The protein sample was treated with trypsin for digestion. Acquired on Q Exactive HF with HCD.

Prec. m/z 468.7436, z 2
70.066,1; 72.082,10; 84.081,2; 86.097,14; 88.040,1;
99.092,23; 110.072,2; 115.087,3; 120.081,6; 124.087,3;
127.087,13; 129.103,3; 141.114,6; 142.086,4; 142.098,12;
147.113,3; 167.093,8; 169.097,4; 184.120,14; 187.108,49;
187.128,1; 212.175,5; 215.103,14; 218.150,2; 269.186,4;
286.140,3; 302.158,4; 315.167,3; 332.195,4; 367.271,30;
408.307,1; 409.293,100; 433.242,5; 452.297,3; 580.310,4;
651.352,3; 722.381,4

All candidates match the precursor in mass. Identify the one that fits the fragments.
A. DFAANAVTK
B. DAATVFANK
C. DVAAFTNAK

Option C: DVAAFTNAK.

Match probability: 0.99
Fragment annotation:
147.11,y1
218.15,y2
332.20,y3
433.24,y4
580.31,y5
651.35,y6
722.38,y7
215.10,b2
286.14,b3
129.10,y1-H2O
315.17,y3-NH3
88.04,a1
187.11,a2
72.08,imm V
84.08,imm K-NH3
120.08,imm F